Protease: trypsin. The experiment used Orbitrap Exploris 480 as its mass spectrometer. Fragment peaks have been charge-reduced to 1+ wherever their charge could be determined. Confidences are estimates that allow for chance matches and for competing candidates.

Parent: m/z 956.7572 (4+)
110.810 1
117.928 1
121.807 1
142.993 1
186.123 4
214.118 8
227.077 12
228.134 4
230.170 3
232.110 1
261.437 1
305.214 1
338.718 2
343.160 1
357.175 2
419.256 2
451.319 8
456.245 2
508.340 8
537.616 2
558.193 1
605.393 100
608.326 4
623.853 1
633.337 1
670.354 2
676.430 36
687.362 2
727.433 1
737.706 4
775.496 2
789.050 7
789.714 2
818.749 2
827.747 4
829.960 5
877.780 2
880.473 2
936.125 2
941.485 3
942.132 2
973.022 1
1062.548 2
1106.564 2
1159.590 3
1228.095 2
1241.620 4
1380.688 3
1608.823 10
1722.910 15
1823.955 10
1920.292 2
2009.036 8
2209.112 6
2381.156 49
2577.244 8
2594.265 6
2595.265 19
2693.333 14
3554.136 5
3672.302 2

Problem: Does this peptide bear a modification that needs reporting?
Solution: Yes: a TMTpro tag on the N-terminus, a TMTpro tag on K3, oxidation on M6 and a TMTpro tag on K27.

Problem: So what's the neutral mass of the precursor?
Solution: Applying (m/z − 1.00728) × 4 yields 3823.000 Da.

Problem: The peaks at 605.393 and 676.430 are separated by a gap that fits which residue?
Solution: The interval measures 71.037 and matches alanine (A), residue mass 71.037.

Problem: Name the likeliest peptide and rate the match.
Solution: [TMTpro]-NHK[TMTpro]EEM[Oxidation]SQLTGQNSGDVNVEINVAPGK[TMTpro]
Est. probability: 0.99

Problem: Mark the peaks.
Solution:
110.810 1 unknown
117.928 1 unknown
121.807 1 unknown
142.993 1 unknown
186.123 4 internal VN-CO
214.118 8 internal VN
227.077 12 unknown
228.134 4 internal IN
230.170 3 unknown
232.110 1 unknown
261.437 1 unknown
305.214 1 tag ion
338.718 2 y(4)^2
343.160 1 internal NVE
357.175 2 internal EIN
419.256 2 b(1)
451.319 8 y(1)
456.245 2 internal NVEI
508.340 8 y(2)
537.616 2 unknown
558.193 1 unknown
605.393 100 y(3)
608.326 4 b(10)^3
623.853 1 b(5)^2
633.337 1 unknown
670.354 2 unknown
676.430 36 y(4)
687.362 2 unknown
727.433 1 unknown
737.706 4 unknown
775.496 2 y(5)
789.050 7 unknown
789.714 2 unknown
818.749 2 unknown
827.747 4 unknown
829.960 5 unknown
877.780 2 unknown
880.473 2 unknown
936.125 2 unknown
941.485 3 unknown
942.132 2 unknown
973.022 1 y(16)^2
1062.548 2 unknown
1106.564 2 unknown
1159.590 3 unknown
1228.095 2 unknown
1241.620 4 unknown
1380.688 3 unknown
1608.823 10 b(8)
1722.910 15 unknown
1823.955 10 unknown
1920.292 2 unknown
2009.036 8 unknown
2209.112 6 b(14)
2381.156 49 b(16)
2577.244 8 b(18)-NH3
2594.265 6 b(18)
2595.265 19 b(18) M+1
2693.333 14 b(19)
3554.136 5 unknown
3672.302 2 unknown

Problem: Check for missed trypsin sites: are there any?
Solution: 1, after K3.

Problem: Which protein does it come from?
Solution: Keratin, type I cytoskeletal 9 (KRT9, P35527, Homo sapiens), residues 291 to 317.